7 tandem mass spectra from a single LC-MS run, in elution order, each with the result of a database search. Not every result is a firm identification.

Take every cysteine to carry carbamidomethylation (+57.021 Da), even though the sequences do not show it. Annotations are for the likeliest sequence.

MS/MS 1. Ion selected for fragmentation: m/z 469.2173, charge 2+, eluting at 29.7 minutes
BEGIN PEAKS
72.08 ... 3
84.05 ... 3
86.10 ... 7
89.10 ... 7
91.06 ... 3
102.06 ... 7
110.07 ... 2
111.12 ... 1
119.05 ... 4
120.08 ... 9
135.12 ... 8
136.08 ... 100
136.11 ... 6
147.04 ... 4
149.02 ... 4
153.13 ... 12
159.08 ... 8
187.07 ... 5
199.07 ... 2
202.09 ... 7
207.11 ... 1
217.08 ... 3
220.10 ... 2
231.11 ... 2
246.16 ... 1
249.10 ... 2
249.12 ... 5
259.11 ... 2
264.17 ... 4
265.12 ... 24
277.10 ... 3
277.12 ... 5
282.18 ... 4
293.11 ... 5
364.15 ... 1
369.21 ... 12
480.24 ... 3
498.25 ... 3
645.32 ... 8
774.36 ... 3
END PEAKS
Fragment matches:
m/z 153.13: y1
m/z 282.18: y2
m/z 369.21: y3
m/z 498.25: y4
m/z 645.32: y5
m/z 774.36: y6
m/z 293.11: b2
m/z 135.12: y1-H2O
m/z 136.11: y1-NH3
m/z 264.17: y2-H2O
m/z 480.24: y4-H2O
m/z 265.12: a2
m/z 199.07: internal ES-H2O
m/z 217.08: internal ES
m/z 364.15: internal FES
m/z 84.05: imm. E-H2O
m/z 102.06: imm. E
m/z 120.08: imm. F
m/z 136.08: imm. Y
ID: YEFESEK(+6)
Confidence: very strong
Calculated mass: 936.4172 Da | Precursor mass error: +3.0 ppm | Share of listed intensity explained: 73% | Bonds covered: 6 of 6 | Protein match: Gastrotropin (Fabp6, P51162) | Residues: 7-13

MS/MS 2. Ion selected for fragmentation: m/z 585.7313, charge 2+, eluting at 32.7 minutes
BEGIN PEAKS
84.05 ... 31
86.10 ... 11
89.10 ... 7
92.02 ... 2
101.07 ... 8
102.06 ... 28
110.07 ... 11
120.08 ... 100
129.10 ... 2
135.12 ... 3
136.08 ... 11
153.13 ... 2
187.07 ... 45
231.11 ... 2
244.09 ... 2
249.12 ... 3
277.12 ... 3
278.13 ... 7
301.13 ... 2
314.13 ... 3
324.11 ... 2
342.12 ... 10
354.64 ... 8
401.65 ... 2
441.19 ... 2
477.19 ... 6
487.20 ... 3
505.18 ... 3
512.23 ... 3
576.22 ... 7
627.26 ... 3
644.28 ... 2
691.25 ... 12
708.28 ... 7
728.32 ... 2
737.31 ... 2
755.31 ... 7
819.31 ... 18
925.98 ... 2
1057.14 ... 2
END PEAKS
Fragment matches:
m/z 342.12: b3
m/z 505.18: b4
m/z 576.22: b5
m/z 691.25: b6
m/z 819.31: b7
m/z 187.07: y2-H2O
m/z 278.13: b3-CH4SO
m/z 324.11: b3-H2O
m/z 441.19: b4-CH4SO
m/z 512.23: b5-CH4SO
m/z 627.26: b6-CH4SO
m/z 755.31: b7-CH4SO
m/z 401.65: b7-NH3 2+
m/z 314.13: a3
m/z 477.19: a4
m/z 244.09: internal DQ
m/z 249.12: internal FE-CO
m/z 277.12: internal FE
m/z 301.13: internal HY
m/z 487.20: internal HYAD
m/z 84.05: imm. E-H2O
m/z 101.07: imm. Q
m/z 102.06: imm. E
m/z 110.07: imm. H
m/z 120.08: imm. F
m/z 136.08: imm. Y
ID: M(ox)GHYADQFEG
Confidence: very strong
Calculated mass: 1169.4448 Da | Precursor mass error: +2.8 ppm | Share of listed intensity explained: 86% | Bonds covered: 5 of 9 | Protein match: Pancreatic lipase-related protein 2 (Pnliprp2, P17892) | Residues: 339-348

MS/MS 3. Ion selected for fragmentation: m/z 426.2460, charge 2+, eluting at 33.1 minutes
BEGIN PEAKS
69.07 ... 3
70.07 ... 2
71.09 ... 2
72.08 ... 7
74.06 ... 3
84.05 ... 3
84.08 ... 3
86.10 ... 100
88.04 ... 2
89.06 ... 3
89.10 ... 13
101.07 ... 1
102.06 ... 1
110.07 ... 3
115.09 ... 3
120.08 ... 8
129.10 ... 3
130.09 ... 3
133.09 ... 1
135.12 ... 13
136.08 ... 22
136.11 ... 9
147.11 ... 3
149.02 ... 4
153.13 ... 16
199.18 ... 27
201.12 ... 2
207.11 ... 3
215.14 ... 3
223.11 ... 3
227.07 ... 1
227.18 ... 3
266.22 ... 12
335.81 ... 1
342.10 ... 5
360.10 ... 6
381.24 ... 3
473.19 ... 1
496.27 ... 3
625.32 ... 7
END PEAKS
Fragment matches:
m/z 153.13: y1
m/z 266.22: y2
m/z 381.24: y3
m/z 496.27: y4
m/z 625.32: y5
m/z 227.18: b2
m/z 135.12: y1-H2O
m/z 136.11: y1-NH3
m/z 199.18: a2
m/z 342.10: internal EDD-H2O
m/z 360.10: internal EDD
m/z 473.19: internal LEDD
m/z 84.05: imm. E-H2O
m/z 86.10: imm. L/I
m/z 88.04: imm. D
m/z 102.06: imm. E
ID: ILEDDLK(+6)
Confidence: very strong
Calculated mass: 850.4743 Da | Precursor mass error: +3.7 ppm | Share of listed intensity explained: 68% | Bonds covered: 5 of 6 | Protein match: ATP-binding cassette sub-family E member 1 (Abce1, P61222) | Residues: 159-165

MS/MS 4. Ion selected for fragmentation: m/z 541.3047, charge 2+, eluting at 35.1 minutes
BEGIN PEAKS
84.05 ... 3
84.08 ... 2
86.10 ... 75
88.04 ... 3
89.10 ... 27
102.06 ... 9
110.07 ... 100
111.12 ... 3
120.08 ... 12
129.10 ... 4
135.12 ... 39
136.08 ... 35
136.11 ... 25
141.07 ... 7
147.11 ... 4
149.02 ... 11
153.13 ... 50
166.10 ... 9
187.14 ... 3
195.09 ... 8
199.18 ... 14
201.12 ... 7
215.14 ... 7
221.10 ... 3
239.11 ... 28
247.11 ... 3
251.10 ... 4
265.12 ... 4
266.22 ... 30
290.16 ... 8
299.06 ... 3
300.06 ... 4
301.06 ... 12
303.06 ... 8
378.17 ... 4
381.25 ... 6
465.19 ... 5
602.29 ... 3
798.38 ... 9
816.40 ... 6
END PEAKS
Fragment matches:
m/z 153.13: y1
m/z 266.22: y2
m/z 381.25: y3
m/z 239.11: b2
m/z 602.29: b5
m/z 816.40: b7
m/z 135.12: y1-H2O
m/z 136.11: y1-NH3
m/z 221.10: b2-H2O
m/z 798.38: b7-H2O
m/z 187.14: internal TL-CO
m/z 201.12: internal LS
m/z 215.14: internal TL
m/z 251.10: internal SY
m/z 378.17: internal YVD
m/z 86.10: imm. L/I
m/z 88.04: imm. D
m/z 110.07: imm. H
m/z 136.08: imm. Y
ID: HTLSYVDIK(+6)
Confidence: very strong
Calculated mass: 1080.5911 Da | Precursor mass error: +3.5 ppm | Share of listed intensity explained: 73% | Bonds covered: 5 of 8 | Protein match: Succinate dehydrogenase [ubiquinone] flavoprotein subunit, mitochondrial (Sdha, Q8K2B3) | Residues: 625-633

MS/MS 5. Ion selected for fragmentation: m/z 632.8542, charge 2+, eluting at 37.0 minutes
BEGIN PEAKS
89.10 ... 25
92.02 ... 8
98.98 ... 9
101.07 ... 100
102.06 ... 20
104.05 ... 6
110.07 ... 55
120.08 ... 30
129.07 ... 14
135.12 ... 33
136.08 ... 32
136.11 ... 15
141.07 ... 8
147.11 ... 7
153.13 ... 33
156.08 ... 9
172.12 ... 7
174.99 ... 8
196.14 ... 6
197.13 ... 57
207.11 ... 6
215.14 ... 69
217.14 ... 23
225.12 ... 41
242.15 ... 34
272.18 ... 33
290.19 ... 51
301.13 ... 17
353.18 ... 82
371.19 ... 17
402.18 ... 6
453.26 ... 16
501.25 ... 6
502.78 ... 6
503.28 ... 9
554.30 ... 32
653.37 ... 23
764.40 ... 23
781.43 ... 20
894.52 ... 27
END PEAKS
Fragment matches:
m/z 153.13: y1
m/z 290.19: y2
m/z 453.26: y3
m/z 554.30: y4
m/z 653.37: y5
m/z 781.43: y6
m/z 894.52: y7
m/z 371.19: b3
m/z 135.12: y1-H2O
m/z 136.11: y1-NH3
m/z 272.18: y2-H2O
m/z 764.40: y6-NH3
m/z 502.78: y8-H2O 2+
m/z 503.28: y8-NH3 2+
m/z 225.12: b2-H2O
m/z 353.18: b3-H2O
m/z 102.06: a1
m/z 215.14: a2
m/z 242.15: internal LQ
m/z 301.13: internal YH
m/z 402.18: internal TYH
m/z 101.07: imm. Q
m/z 110.07: imm. H
m/z 136.08: imm. Y
ID: ELQLQVTYHK(+6)
Confidence: very strong
Calculated mass: 1263.6919 Da | Precursor mass error: +1.6 ppm | Share of listed intensity explained: 78% | Bonds covered: 7 of 9 | Protein match: Sucrase-isomaltase, intestinal (Mgam, A0A571BF69) | Residues: 2800-2809

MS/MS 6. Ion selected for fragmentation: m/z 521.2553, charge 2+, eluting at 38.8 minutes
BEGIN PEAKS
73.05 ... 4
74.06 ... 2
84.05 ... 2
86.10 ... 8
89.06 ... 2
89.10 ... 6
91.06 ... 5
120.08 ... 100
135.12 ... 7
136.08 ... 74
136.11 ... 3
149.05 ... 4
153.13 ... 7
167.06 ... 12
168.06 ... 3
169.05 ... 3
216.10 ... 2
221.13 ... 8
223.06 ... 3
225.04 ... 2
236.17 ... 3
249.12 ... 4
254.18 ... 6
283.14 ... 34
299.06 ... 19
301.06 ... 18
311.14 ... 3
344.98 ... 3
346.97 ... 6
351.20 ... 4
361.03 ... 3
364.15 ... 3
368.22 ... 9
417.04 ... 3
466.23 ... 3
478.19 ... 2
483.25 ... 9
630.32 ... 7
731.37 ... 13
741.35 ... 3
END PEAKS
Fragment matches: nothing assigned
ID: no confident match

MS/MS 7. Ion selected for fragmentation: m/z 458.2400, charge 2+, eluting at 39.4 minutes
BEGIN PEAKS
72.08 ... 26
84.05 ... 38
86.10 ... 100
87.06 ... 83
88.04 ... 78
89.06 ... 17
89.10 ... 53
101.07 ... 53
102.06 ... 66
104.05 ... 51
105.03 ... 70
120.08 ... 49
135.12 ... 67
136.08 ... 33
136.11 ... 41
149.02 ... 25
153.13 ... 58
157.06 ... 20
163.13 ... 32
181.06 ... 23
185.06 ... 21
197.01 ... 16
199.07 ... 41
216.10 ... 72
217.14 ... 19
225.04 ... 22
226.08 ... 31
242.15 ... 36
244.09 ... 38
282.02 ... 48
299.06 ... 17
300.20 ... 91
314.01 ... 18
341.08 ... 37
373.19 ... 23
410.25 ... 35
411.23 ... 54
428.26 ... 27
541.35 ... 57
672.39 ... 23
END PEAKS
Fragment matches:
m/z 153.13: y1
m/z 300.20: y2
m/z 428.26: y3
m/z 541.35: y4
m/z 672.39: y5
m/z 244.09: b2
m/z 135.12: y1-H2O
m/z 136.11: y1-NH3
m/z 410.25: y3-H2O
m/z 411.23: y3-NH3
m/z 226.08: b2-H2O
m/z 87.06: a1
m/z 216.10: a2
m/z 242.15: internal LQ
m/z 373.19: internal MLQ
m/z 84.05: imm. E-H2O
m/z 86.10: imm. L/I
m/z 101.07: imm. Q
m/z 102.06: imm. E
m/z 104.05: imm. M
m/z 120.08: imm. F
ID: NEMLQFK(+6)
Confidence: very strong
Calculated mass: 914.4627 Da | Precursor mass error: +3.0 ppm | Share of listed intensity explained: 64% | Bonds covered: 5 of 6 | Protein match: Sucrase-isomaltase, intestinal (Mgam, A0A571BF69)

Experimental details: Species sampled: Mus musculus. Protease for the digest: trypsin. Fragmentation mode: HCD.